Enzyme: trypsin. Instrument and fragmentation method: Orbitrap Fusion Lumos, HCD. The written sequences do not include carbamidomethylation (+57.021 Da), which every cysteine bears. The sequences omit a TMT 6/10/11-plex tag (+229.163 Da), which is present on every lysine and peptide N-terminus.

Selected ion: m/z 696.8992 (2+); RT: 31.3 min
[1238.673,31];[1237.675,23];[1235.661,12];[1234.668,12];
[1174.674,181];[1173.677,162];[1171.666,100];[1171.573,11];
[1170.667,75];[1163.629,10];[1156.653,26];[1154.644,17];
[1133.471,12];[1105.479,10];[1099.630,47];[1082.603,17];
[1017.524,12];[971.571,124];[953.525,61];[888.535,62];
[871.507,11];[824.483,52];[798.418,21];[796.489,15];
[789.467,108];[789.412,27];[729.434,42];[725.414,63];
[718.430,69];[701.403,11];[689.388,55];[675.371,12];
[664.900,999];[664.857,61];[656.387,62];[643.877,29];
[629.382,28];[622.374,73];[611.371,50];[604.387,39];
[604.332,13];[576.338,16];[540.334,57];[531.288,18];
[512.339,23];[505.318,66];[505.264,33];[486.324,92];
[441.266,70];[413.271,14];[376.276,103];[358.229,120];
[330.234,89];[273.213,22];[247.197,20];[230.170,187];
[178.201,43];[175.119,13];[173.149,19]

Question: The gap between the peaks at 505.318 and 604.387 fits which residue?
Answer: The spacing comes out at 99.069. That corresponds to valine (V), residue mass 99.068.

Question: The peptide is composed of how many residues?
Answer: It contains 8 residues.

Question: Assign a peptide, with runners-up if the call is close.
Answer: QM[Oxidation]VANVEK
Match probability: 0.99

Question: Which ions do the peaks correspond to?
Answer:
tag ion	230.17
a1+	330.23
b1+	358.23
y1+	376.28
b2-CH4SO+	441.27
b2+	505.26
y2+	505.32
b3-CH4SO+	540.33
a3+	576.34
b3+	604.33
y3+	604.39
b4-CH4SO+	611.37
p-CH4SO++	664.90
b4+	675.37
y4-NH3+	701.40
y4+	718.43
b5-CH4SO+	725.41
b5+	789.41
y5+	789.47
b6-CH4SO+	824.48
y6-NH3+	871.51
y6+	888.54
b7-CH4SO+	953.53
y7-CH4SO+	971.57
b7+	1017.52

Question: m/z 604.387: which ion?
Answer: m/z 604.387 represents y3+, namely the last 3 residues (VEK), charge 1+.

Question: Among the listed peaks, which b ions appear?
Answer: b1, b2, b3, b4, b5 and b7.